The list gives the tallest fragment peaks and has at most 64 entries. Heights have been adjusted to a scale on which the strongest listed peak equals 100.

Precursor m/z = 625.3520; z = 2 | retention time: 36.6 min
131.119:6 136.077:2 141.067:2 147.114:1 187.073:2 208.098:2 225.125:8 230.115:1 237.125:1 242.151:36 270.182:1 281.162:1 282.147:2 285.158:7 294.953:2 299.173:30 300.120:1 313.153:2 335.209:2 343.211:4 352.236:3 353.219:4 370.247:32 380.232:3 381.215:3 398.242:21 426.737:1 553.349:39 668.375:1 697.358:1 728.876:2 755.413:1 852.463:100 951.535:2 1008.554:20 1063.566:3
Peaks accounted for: y3 at 343.211, y5 at 553.349, y6 at 668.375, y7 at 755.413, y8 at 852.463, y8^2 at 426.737, y9 at 951.535, y10 at 1008.554, b2 at 242.151, b3 at 299.173, b4 at 398.242, b7 at 697.358, b2-17 at 225.125, b3-18 at 281.162, b3-17 at 282.147, b4-18 at 380.232, b4-17 at 381.215, a4 at 370.247, int. QGV at 285.158, int. PSD at 300.120
Likeliest peptide: LQGVPSDPLPAR [secure]
Theoretical neutral mass: 1248.6826 Da
Precursor mass error: +5.4 ppm
Bonds covered: 7 of 11
Observed mass: 1248.689 Da

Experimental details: The sample was prepared from Homo sapiens. Spectra were acquired by HCD fragmentation.